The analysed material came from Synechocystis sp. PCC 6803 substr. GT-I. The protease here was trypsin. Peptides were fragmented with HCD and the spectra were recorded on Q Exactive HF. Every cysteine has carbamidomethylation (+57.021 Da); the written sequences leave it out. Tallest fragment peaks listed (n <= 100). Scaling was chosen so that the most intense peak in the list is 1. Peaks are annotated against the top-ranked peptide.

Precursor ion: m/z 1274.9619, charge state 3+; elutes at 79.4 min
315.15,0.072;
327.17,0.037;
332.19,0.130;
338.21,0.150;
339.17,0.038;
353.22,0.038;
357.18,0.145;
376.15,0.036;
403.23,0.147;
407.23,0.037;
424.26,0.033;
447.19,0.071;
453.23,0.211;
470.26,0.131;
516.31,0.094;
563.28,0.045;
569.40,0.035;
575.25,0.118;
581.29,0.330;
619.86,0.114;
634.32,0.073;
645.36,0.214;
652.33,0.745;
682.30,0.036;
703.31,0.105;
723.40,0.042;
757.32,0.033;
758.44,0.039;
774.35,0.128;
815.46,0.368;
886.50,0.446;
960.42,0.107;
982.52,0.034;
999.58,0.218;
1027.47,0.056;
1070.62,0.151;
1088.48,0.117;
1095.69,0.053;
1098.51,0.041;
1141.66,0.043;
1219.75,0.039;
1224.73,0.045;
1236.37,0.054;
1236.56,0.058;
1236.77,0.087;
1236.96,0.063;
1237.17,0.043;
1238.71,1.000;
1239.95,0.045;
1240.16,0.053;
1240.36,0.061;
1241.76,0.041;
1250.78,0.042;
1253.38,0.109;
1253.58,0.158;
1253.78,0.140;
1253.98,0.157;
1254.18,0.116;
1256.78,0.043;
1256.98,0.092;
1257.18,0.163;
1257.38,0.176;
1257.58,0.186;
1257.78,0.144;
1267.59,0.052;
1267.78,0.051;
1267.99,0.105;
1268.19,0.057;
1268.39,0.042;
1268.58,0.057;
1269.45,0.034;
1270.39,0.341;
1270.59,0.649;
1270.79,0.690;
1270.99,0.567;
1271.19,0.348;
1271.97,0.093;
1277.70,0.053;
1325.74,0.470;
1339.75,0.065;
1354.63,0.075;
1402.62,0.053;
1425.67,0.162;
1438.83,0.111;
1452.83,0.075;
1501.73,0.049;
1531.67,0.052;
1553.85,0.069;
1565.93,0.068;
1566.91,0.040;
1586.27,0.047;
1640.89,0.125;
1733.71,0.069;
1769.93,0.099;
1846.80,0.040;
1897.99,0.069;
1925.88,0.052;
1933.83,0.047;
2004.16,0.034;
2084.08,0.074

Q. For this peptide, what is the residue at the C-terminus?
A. Lysine, symbol K.

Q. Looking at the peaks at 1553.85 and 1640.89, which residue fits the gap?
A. The peaks are 87.04 apart, matching serine (S) with residue mass 87.03.

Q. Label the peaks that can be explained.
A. 332.19 = y3, 403.23 = y4, 516.31 = y5, 645.36 = y6, 758.44 = y7, 815.46 = y8, 886.50 = y9, 999.58 = y10, 1070.62 = y11, 1141.66 = y12, 1238.71 = y13, 619.86 = y13^2, 1325.74 = y14, 1438.83 = y15, 1553.85 = y16, 1640.89 = y17, 1769.93 = y18, 1897.99 = y19, 2084.08 = y20, 1586.27 = y29^2, 338.21 = b3, 453.23 = b4, 581.29 = b5, 652.33 = b6, 1027.47 = b9, 1098.51 = b10, 1354.63 = b12, 1425.67 = b13, 1925.88 = b16, 563.28 = b5-H2O, 634.32 = b6-H2O, 315.15 = internal-WQ, 327.17 = internal-SPAA, 353.22 = internal-PAAI, 357.18 = internal-LDQ, 376.15 = internal-PDY, 424.26 = internal-PAAIA, 447.19 = internal-APDY, 470.26 = internal-LLDQ, 575.25 = internal-PDYAQ, 703.31 = internal-PDYAQQ

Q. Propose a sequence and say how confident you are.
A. [Gln->pyro-Glu]-QLLDQAPDYAQQAWQWQESDLSPAAIAGIEIAGQK (99%)
Apparently also in the isolation window: ALMLDPDLLLLDEPSAALSPILVK/2 at m/z 1274.22, with 569.40 = y5, 982.52 = b9, 1224.73 = y12, 1339.75 = y13, 1452.83 = y14, 2004.16 = y19